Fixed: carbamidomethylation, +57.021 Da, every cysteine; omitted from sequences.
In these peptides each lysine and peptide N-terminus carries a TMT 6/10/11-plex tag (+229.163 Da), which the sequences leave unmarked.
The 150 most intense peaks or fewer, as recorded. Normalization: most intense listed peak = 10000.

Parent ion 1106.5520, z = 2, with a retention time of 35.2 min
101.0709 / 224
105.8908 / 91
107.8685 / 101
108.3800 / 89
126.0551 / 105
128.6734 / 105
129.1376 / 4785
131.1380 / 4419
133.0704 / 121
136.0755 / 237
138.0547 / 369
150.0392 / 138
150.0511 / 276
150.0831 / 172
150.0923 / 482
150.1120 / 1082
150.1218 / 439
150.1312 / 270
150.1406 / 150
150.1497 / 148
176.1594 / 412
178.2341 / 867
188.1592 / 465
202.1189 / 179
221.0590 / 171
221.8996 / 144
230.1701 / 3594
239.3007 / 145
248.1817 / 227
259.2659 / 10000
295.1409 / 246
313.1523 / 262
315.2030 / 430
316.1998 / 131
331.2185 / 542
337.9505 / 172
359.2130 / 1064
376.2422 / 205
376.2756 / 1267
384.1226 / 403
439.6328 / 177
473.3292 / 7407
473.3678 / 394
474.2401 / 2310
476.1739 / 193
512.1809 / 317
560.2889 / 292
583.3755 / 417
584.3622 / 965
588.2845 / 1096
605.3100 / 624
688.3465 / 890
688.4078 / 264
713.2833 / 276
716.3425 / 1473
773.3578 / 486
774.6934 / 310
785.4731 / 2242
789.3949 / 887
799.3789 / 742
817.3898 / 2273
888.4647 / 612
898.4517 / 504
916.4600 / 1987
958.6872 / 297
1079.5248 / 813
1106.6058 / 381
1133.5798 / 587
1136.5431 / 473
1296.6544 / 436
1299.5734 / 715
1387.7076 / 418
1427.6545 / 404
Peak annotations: 101.07 -> immonium Q | 129.14 -> reporter | 131.14 -> reporter | 136.08 -> immonium Y | 221.06 -> internal GM[+31.9898] | 230.17 -> cleaved tag | 295.14 -> internal QPS-H2O | 313.15 -> internal QPS | 331.22 -> a1 | 359.21 -> b1 | 376.28 -> y1 | 384.12 -> internal YGM[+31.9898] | 473.33 -> y2 | 474.24 -> b2 | 512.18 -> internal YGM[+31.9898]Q | 560.29 -> a3 | 583.38 -> y3-H2O | 584.36 -> y3-NH3 | 588.28 -> b3 | 688.35 -> a4 | 716.34 -> b4 | 785.47 -> y5 | 789.39 -> a5 | 799.38 -> b5-H2O | 817.39 -> b5 | 888.46 -> a6 | 898.45 -> b6-H2O | 916.46 -> b6 | 1079.52 -> b7 | 1133.58 -> y8 | 1136.54 -> b8 | 1296.65 -> y9 | 1299.57 -> b9
Top candidate: EDNQTVYGM[+31.9898]QPSQPK
Confidence: 90%
Other possibilities: none
Mods: dioxidation on M9; Theoretical neutral mass: 2211.0883 Da; Precursor error: +0.5 ppm; Intensity explained: 67%; Source protein: Spore coat protein F-like protein YhcQ (yhcQ, P54601); Taxon: Bacillus subtilis; Residues the ladder does not order: P11-Q13

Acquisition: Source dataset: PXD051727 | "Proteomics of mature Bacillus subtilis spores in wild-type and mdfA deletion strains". This one is from Bacillus subtilis PY79. Experimental condition: strain: PY79; material: mature spores; extract: high pH reversed-phase peptide fraction; fraction: 2. Proteolysis was carried out with trypsin. MS used: Orbitrap Fusion.